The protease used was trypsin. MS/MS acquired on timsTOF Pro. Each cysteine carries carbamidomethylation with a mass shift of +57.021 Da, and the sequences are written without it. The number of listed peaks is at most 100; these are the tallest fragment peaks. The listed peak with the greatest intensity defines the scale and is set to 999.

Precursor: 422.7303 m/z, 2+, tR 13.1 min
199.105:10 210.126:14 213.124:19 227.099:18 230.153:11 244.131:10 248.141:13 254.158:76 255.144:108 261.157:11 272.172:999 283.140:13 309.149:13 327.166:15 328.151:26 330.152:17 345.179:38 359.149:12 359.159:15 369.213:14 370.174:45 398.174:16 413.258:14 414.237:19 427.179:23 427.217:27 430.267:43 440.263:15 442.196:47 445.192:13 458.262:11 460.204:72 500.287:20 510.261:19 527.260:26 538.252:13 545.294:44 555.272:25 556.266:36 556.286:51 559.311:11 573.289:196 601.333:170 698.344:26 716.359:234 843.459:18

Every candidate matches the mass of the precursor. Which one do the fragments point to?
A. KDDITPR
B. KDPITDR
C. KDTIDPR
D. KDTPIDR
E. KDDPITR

C.

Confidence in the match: confident
Peak identities:
272.172	y2
500.287	y4
601.333	y5
716.359	y6
244.131	b2
345.179	b3
458.262	b4
573.289	b5
255.144	y2-NH3
370.174	y3-NH3
698.344	y6-H2O
227.099	b2-NH3
327.166	b3-H2O
328.151	b3-NH3
555.272	b5-H2O
556.266	b5-NH3
430.267	a4
545.294	a5
427.217	TIDP internal
445.192	DTID internal